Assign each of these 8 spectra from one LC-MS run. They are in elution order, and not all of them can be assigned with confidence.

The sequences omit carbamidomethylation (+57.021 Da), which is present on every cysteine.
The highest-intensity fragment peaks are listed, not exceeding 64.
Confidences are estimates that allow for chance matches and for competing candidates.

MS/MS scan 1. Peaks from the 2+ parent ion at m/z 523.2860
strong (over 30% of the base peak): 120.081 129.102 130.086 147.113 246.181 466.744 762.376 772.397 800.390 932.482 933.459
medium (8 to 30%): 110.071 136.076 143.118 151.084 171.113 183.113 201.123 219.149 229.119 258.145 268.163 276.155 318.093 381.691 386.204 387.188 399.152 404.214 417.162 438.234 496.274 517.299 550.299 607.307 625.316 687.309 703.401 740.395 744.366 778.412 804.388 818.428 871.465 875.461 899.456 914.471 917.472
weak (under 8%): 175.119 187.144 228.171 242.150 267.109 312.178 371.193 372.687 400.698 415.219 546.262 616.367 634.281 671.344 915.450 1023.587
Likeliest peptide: IGLHEVEVK and a sodium ion in place of a proton (+21.982 Da), position not fixed by the fragments, very likely, 90%
Species: Bos taurus
What each peak is: y1 147.113; y2 246.181; y4 496.274; y5 625.316; y6 762.376; y6 2+ 381.691; y7 875.461; y7 2+ 438.234; y8 932.482; y8 2+ 466.744; b2 171.113; b5 550.299; b7 800.390; b7 2+ 400.698; b8 899.456; y1-H2O 129.102; y1-NH3 130.086; y2-H2O 228.171; y5-H2O 607.307; y6-H2O 744.366; y6-H2O 2+ 372.687; y8-H2O 914.471; y8-NH3 915.450; a2 143.118; a7 772.397; a8 871.465; int(EV-CO) 201.123; int(EV) 229.119; int(HE) 267.109; H immonium 110.071

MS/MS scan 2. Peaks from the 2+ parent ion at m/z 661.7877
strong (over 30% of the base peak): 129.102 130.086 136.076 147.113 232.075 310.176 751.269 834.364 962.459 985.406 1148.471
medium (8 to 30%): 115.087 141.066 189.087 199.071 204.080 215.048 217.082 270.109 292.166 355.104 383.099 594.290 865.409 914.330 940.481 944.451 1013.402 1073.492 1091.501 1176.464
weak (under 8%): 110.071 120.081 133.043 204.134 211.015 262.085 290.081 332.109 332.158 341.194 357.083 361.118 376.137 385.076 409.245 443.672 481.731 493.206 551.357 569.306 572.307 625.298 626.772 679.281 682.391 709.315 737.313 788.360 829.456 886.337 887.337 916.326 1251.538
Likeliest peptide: ACEPGVDYVYK with a sodium ion in place of a proton (+21.982 Da); the site is not settled, very likely, 90%
What each peak is: y1 147.113; y2 310.176; y3 409.245; y4 572.307; y5 709.315; y7 865.409; y8 962.459; y8 2+ 481.731; y9 1091.501; y10 1251.538; b2 232.075; b3 361.118; b7 751.269; b8 914.330; b9 1013.402; b10 1176.464; y1-H2O 129.102; y1-NH3 130.086; y2-H2O 292.166; y8-H2O 944.451; y9-H2O 1073.492; a2 204.080; a8 886.337; a9 985.406; a10 1148.471; int(CE-CO) 262.085; int(CE) 290.081; C(cam) immonium 133.043; Y immonium 136.076

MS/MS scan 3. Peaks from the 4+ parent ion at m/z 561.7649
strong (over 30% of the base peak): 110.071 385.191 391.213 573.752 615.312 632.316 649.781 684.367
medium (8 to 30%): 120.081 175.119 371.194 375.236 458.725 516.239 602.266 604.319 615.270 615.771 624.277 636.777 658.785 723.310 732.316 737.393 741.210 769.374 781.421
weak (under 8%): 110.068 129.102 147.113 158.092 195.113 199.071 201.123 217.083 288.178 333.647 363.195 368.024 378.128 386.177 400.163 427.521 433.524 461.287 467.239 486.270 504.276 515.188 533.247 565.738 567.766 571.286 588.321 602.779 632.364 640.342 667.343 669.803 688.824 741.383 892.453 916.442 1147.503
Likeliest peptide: NRDFVHFDDTSEPPT(-h2o)ETVR, likely, 80% or NRDFVHFDDTSEPPTE(-h2o)TVR, long shot, 10%
Localization is not certain.
Species: Bos taurus
What each peak is (best match): y1 175.119; y3 375.236; y4 504.276; y6 684.367; y7 781.421; y7 2+ 391.213; b3 386.177; b4 533.247; b5 632.316; b6 769.374; b6 2+ 385.191; b7 916.442; b7 2+ 458.725; b8 2+ 516.239; b9 2+ 573.752; b10 2+ 624.277; b12 2+ 732.316; y1-NH3 158.092; y4-H2O 486.270; y6-NH3 667.343; y8-H2O 892.453; b10-H2O 2+ 615.270; b11-H2O 2+ 658.785; b12-H2O 2+ 723.310; a5 604.319; a6 741.383; int(PP) 195.113; int(DT-H2O) 199.071; int(TV) 201.123; int(DT) 217.083; int(FDD) 378.128; int(HFD) 400.163; int(HFDD) 515.188; H immonium 110.071; F immonium 120.081

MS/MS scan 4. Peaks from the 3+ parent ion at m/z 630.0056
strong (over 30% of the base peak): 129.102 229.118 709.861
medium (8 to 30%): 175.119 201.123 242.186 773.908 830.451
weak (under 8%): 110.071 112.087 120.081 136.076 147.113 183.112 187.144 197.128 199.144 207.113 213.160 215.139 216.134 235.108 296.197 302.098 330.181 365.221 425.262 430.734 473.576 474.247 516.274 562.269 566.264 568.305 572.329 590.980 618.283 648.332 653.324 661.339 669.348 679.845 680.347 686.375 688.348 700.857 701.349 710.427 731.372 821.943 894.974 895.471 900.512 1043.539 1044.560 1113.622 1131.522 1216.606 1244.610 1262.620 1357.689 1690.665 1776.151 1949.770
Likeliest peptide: VELKPGETLNVNFHLR with a sodium ion in place of a proton (+21.982 Da); the site is not settled, very likely, 90%
Species: Bos taurus
What each peak is: y1 175.119; y3 425.262; y4 572.329; y5 686.375; y9 1113.622; y11 2+ 661.339; y12 2+ 709.861; y13 2+ 773.908; y13 3+ 516.274; y14 2+ 830.451; y15 2+ 894.974; b2 229.118; y5-NH3 669.348; y12-H2O 2+ 700.857; y12-NH3 2+ 701.349; y14-NH3 2+ 821.943; a2 201.123; int(TL-CO) 187.144; int(TL-H2O) 197.128; int(TL) 215.139; int(LK) 242.186; H immonium 110.071; R-NH3 immonium 112.087; F immonium 120.081; y15 2+ isotope 895.471

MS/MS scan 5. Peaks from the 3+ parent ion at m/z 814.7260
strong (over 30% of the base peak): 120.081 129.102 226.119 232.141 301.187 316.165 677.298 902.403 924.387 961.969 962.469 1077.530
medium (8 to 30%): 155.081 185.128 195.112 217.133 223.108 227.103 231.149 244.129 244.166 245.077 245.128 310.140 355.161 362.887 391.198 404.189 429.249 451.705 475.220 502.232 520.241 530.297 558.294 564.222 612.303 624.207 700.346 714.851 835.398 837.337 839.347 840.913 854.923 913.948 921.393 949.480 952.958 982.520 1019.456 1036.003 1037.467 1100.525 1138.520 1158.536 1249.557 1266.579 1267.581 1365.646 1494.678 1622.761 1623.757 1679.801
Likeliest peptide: unidentified

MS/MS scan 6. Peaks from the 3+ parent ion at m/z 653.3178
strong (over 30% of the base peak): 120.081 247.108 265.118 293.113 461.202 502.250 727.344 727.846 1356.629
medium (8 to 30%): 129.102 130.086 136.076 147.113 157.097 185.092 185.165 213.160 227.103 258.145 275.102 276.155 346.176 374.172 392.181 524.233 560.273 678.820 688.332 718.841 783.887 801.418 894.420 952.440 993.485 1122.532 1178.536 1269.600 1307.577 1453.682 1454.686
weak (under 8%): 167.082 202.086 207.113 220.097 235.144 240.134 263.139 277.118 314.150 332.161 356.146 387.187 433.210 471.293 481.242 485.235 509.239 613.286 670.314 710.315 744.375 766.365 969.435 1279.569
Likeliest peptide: EYVLPSFEVQLEPEEK plus a sodium ion in place of a proton (+21.982 Da), site not determined, very likely, 90%
Species: Bos taurus
What each peak is: y1 147.113; y2 276.155; y4 502.250; y6 766.365; y7 894.420; y8 993.485; y9 1122.532; y10 1269.600; y11 1356.629; y11 2+ 678.820; y12 1453.682; y12 2+ 727.344; y13 2+ 783.887; b2 293.113; b3 392.181; y1-H2O 129.102; y1-NH3 130.086; y2-H2O 258.145; y3-H2O 387.187; b2-H2O 275.102; b3-H2O 374.172; a2 265.118; int(PS-CO) 157.097; int(PS-H2O) 167.082; int(PS) 185.092; int(VL-CO) 185.165; int(VL) 213.160; int(PE) 227.103; int(YV-CO) 235.144; int(YV) 263.139; int(FE) 277.118; int(PSF-H2O) 314.150; int(PSF) 332.161; int(PEE) 356.146; int(PSFE) 461.202; int(PSFEV) 560.273; int(PSFEVQ) 688.332; F immonium 120.081; Y immonium 136.076; y12 2+ isotope 727.846; y12 isotope 1454.686

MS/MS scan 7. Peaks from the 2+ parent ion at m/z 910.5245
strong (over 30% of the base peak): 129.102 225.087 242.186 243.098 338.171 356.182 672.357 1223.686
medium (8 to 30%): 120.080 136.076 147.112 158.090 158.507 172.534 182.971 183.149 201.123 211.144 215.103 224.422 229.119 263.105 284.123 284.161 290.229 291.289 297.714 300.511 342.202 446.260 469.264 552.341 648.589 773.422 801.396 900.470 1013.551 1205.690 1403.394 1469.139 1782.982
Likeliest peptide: (+26)-DTIIKPLLVEPEGLEK, very likely, 90%
Precursor mass error: +0.1 ppm
Species: Bos taurus
What each peak is: y1 147.112; y4 446.260; y6 672.357; y7 801.396; y8 900.470; y9 1013.551; y11 1223.686; b2 243.098; b3 356.182; b4 469.264; y1-H2O 129.102; y11-H2O 1205.690; b2-H2O 225.087; b3-H2O 338.171; a2 215.103; int(PL-CO) 183.149; int(VE-CO) 201.123; int(PL) 211.144; int(VE) 229.119; int(IK) 242.186; int(PEG) 284.123; int(LVE) 342.202; int(PLLVE) 552.341

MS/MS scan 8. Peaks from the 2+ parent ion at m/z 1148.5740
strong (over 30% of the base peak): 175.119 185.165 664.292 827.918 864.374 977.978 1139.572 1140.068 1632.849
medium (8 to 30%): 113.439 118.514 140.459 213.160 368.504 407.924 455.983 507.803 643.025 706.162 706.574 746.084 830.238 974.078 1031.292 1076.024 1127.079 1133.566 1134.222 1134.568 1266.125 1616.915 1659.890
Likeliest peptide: IVEGQDAEVGLSPWQVMLFR with a sodium ion in place of a proton (+21.982 Da) (unlocalised), toss-up, 40%
What each peak is: y1 175.119; y14 1632.849; b2 213.160; b6 664.292; b8 864.374; a2 185.165; p-H2O 2+ 1139.572; p-NH3 2+ 1140.068

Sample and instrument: Sample species: Homo sapiens. Vesicles precipitated from 24 h conditioned medium (vesicle-depleted serum) with ExoQuick-TC, desalted, RIPA lysis, acetone precipitation, reduction/alkylation, trypsin digestion; C18 UHPLC, Q Exactive Plus, positive mode, data-dependent top 10 HCD, label-free MaxQuant quantification. Recorded for this sample: strain: TC-71; material: extracellular vesicles from cell culture medium; health: Ewing sarcoma; medium: IMDM with 10% vesicle-depleted fetal bovine serum; time: 24 h conditioning; extract: RIPA lysate, tryptic digest. Proteolysis: trypsin.